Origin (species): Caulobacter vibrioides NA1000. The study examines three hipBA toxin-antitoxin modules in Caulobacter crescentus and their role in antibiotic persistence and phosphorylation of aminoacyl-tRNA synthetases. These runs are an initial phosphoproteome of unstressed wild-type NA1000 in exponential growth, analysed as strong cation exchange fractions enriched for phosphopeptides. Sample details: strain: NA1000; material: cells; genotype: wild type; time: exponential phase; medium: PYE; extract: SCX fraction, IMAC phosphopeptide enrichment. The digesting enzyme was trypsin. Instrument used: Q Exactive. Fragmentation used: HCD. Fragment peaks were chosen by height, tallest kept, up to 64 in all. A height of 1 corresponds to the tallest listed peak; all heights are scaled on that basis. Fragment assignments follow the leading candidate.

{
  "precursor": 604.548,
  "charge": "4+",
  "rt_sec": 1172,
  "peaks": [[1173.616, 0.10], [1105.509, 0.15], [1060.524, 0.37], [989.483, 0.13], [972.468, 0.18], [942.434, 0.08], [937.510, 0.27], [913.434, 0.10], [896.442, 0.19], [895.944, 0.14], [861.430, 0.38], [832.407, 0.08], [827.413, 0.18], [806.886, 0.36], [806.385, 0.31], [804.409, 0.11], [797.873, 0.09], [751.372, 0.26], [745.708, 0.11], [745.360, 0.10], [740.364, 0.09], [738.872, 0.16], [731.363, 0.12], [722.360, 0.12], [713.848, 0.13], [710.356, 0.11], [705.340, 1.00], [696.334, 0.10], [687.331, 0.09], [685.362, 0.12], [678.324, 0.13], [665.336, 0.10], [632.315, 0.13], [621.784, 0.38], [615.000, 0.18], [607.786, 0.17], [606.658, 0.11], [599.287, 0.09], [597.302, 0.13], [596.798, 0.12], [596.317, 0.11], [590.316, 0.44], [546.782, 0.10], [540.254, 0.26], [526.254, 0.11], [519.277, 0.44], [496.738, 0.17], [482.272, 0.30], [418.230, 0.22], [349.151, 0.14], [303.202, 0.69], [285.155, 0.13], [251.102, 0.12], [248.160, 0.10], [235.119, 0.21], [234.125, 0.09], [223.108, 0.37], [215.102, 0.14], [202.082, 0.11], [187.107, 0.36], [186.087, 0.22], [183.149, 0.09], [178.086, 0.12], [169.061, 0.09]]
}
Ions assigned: 303.20 y2; 418.23 y3; 519.28 y4; 590.32 y5; 705.34 y6; 804.41 y7; 861.43 y8; 989.48 y9; 1060.52 y10; 1173.62 y11; 827.41 y16²⁺; 895.94 y17²⁺; 722.36 y20³⁺; 751.37 y21³⁺; 251.10 b2; 1105.51 b10; 621.78 b11²⁺; 678.32 b12²⁺; 713.85 b13²⁺; 806.39 b15²⁺; 913.43 b17²⁺; 687.33 y6-H2O; 972.47 y9-NH3; 797.87 b15-NH3²⁺; 223.11 a2; 186.09 int GQ; 187.11 int VD-CO; 202.08 int SN; 215.10 int VD; 285.16 int QGV; 349.15 int SNF; 806.89 b15²⁺+i; 896.44 y17²⁺+i
Interpretation: YSNFLHGQSAHIAQGVDATDK(fo)K
Match probability: 90%
Modifications: formylation on K21 | Theoretical neutral mass: 2414.1615 Da | Explained intensity: 67% | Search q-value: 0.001 | Protein: Methionine adenosyltransferase (metK, A0A0H3C5U2) | Position in protein: 107-128 | Species: Caulobacter vibrioides | Measured neutral mass: 2414.163 Da | Order not fixed by the main ion series: N3-L5, G7-A10, K21-K22